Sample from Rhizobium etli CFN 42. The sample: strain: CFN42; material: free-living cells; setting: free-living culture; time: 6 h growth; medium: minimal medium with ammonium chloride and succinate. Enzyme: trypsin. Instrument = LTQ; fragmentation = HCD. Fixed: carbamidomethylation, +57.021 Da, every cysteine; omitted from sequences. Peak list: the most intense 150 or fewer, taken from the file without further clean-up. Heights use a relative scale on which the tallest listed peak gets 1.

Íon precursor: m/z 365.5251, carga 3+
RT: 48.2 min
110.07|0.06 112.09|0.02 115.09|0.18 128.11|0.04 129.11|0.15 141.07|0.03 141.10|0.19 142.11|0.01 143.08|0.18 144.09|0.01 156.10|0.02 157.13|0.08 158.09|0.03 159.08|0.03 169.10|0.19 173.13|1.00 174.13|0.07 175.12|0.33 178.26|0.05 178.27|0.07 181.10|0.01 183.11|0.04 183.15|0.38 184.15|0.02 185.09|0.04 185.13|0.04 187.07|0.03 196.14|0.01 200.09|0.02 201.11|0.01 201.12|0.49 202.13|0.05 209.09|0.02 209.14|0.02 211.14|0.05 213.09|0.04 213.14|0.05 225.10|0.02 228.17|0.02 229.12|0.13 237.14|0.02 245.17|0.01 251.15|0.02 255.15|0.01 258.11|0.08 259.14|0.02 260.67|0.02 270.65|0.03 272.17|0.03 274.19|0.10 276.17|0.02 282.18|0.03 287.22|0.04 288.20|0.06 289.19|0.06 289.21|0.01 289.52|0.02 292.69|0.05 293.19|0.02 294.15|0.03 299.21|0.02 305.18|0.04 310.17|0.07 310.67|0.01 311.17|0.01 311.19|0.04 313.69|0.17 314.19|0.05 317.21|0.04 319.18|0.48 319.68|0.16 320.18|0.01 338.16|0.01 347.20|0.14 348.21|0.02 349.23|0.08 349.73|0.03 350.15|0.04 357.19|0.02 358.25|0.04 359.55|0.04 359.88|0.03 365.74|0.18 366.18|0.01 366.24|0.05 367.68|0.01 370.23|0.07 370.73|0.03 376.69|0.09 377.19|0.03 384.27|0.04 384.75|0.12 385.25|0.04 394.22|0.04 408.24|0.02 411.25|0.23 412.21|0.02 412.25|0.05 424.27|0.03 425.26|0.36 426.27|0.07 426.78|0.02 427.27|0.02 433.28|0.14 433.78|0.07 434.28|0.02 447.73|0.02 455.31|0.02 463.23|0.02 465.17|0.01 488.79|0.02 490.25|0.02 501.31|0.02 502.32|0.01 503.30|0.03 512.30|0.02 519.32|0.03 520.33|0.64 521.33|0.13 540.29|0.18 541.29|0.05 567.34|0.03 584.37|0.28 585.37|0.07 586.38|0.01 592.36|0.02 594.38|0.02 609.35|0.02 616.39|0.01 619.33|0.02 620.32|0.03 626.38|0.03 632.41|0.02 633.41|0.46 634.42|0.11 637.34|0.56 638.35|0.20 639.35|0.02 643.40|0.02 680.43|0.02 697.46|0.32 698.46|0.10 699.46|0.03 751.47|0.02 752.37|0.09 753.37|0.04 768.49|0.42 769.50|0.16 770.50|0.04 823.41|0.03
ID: SLAADPDHLR
Est. probability: 0.99
Molecular formula: C46H75N15O16
Share of listed intensity explained: 39%
Bond coverage: 8 of 9
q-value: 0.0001
From protein: 2-dehydro-3-deoxygluconokinase protein (kdgK, Q2K5L8)
Precursor neutral mass: 1093.553 Da
Fragment ions:
imm. H 110.07
imm. R-NH3 112.09
y1-NH3 158.09
a2 173.13
a2 iso1 174.13
y1 175.12
b2-H2O 183.11
b2 201.12
b2 iso1 202.13
y3^2+ 213.14
int(AAD) 258.11
y4^2+ 270.65
y2 288.20
y2 iso1 289.21
y5-H2O^2+ 310.17
y5-H2O^2+ iso1 310.67
y5^2+ 319.18
y5^2+ iso1 319.68
y5^2+ iso2 320.18
int(PDH) 350.15
int(DHL) 366.18
y6-H2O^2+ 367.68
y6^2+ 376.69
y6^2+ iso1 377.19
y3-NH3 408.24
y7^2+ 412.21
y3 425.26
y3 iso1 426.27
y3 iso2 427.27
y8^2+ 447.73
int(PDHL) 463.23
int(DPDH) 465.17
y4 540.29
y4 iso1 541.29
y5-H2O 619.33
y5-NH3 620.32
y5 637.34
y5 iso1 638.35
y5 iso2 639.35
y6 752.37
y6 iso1 753.37
y7 823.41